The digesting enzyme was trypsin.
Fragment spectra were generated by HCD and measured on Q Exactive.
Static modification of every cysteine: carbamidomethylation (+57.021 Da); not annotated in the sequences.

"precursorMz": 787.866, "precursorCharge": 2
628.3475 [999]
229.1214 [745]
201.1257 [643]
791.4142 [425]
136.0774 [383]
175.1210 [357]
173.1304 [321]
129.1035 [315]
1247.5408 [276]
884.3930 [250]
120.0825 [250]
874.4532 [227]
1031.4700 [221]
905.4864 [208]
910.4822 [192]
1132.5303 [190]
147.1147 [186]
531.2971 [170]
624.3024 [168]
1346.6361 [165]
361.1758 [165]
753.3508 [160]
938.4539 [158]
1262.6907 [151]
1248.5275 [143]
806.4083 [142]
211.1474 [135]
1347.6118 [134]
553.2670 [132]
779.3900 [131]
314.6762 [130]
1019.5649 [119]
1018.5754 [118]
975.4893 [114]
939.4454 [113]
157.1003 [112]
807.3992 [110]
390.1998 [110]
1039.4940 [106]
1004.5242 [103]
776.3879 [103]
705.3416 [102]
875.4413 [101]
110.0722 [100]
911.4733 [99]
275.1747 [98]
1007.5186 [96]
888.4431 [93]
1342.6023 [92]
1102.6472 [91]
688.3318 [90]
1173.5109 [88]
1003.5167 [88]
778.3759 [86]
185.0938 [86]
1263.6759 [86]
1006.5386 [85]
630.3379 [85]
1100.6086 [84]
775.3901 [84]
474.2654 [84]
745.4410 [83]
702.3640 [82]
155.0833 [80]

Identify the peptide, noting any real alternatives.
VEVDTFMEAYDQK [99%]

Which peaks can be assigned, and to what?
imm F (120.08), y1-H2O (129.10), imm Y (136.08), y1 (147.11), a2 (201.13), b2 (229.12), y2 (275.17), y3 (390.20), y4 (553.27), y5 (624.30), y6 (753.35), y7 (884.39), y8 (1031.47), y10 (1247.54)

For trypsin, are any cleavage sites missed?
Count: 0.